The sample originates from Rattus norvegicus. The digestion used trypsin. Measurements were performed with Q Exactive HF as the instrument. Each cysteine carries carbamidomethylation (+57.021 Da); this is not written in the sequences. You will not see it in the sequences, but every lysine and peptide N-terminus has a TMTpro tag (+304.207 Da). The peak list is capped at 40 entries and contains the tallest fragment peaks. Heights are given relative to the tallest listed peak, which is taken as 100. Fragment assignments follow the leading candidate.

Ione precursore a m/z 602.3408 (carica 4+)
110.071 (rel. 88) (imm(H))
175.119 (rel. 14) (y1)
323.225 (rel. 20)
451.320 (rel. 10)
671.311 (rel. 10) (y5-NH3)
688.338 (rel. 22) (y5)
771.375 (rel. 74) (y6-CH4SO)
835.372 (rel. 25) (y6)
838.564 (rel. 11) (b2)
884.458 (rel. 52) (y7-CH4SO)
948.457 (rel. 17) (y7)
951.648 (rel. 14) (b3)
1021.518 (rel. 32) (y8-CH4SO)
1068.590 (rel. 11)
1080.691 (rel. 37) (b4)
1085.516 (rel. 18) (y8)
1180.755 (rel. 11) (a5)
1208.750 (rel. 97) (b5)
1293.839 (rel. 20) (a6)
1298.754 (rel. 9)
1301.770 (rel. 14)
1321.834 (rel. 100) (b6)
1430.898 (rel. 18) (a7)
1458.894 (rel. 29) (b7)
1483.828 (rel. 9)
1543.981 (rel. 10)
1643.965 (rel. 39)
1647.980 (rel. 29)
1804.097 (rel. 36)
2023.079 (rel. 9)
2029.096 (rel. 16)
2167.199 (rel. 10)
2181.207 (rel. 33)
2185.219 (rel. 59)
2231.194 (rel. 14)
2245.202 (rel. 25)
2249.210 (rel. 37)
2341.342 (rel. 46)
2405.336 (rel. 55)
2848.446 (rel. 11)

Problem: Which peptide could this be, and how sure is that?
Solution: TKLEQLHIM[Oxidation]QEQQR
Estimated probability: 99%
Close rivals: nothing close

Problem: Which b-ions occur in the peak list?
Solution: b2, b3, b4, b5, b6 and b7.